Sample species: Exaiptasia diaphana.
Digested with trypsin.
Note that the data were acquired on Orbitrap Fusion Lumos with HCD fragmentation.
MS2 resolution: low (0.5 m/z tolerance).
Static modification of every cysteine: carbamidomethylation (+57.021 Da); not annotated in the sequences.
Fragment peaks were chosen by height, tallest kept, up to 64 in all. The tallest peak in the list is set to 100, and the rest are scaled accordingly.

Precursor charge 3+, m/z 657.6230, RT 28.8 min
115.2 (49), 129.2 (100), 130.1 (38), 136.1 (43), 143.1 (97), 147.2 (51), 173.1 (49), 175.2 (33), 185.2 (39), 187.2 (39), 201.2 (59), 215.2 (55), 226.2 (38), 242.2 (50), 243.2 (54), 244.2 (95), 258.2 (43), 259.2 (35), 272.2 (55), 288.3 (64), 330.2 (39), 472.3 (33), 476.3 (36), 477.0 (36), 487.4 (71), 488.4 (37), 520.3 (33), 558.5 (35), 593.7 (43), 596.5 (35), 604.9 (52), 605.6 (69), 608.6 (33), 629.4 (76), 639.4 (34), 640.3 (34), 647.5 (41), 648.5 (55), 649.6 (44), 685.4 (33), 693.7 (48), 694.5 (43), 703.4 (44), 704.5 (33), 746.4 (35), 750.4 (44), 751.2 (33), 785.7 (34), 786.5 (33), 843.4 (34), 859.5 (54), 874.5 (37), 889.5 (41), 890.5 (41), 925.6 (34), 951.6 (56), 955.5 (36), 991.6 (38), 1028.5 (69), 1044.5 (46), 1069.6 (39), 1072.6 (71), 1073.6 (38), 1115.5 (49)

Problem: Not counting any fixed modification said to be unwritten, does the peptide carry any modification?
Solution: Modifications to report: none.

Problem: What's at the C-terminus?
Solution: K = lysine.

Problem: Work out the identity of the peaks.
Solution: y(1) at 147.2, y(4) at 520.3, y(7) at 843.4, y(9) at 1044.5, y(10) at 1115.5, y(10)^2 at 558.5, y(11)^2 at 593.7, y(12)^2 at 629.4, y(13)^2 at 693.7, y(14)^2 at 750.4, b(2) at 143.1, b(3) at 272.2, b(5) at 472.3, y(1)-18 at 129.2, a(2) at 115.2, a(3) at 244.2

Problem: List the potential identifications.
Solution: AAEEALEAAASNHADDEEK, 99%

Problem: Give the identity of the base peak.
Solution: For m/z 129.2, the assignment is y(1)-18: the last residue (K), charge 1+ after loss of water.

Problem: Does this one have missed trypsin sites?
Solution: No.

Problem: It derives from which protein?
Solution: T-complex protein 1 subunit beta (A0A913XD81), residues 134 to 152.